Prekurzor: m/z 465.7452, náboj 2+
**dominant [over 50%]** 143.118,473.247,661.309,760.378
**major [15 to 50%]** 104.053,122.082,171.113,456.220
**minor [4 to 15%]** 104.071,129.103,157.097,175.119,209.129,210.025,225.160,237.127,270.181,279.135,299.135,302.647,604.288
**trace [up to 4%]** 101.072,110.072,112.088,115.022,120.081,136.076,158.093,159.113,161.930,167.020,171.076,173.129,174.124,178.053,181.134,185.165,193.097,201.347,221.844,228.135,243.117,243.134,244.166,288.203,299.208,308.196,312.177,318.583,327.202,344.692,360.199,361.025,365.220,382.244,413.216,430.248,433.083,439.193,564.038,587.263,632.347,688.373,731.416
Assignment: GIVGMP[Oxidation]GQR
Probability: 0.99
Mods: oxidation on P6
Chemical formula: C38H67N13O12S
Share of listed intensity explained: 74%
Organism: Homo sapiens
Fragment assignments: 101.07 -> immonium Q, 104.05 -> immonium M, 112.09 -> immonium R-NH3, 129.10 -> VG-CO internal, 143.12 -> a2, 157.10 -> VG internal, 158.09 -> y1-NH3, 171.08 -> P[Oxidation]G internal, 171.11 -> b2, 175.12 -> y1, 237.13 -> y4^2, 270.18 -> b3, 299.14 -> P[Oxidation]GQ internal, 299.21 -> a4, 302.65 -> y5^2, 327.20 -> b4, 360.20 -> y3, 456.22 -> y4-NH3, 473.25 -> y4, 587.26 -> y5-NH3, 604.29 -> y5, 661.31 -> y6, 760.38 -> y7

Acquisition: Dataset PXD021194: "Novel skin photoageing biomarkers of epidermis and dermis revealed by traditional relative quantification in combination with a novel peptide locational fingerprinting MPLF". Sample organism: Homo sapiens. Enzymatic digestion was performed using trypsin. Mass spectrometer: Q Exactive.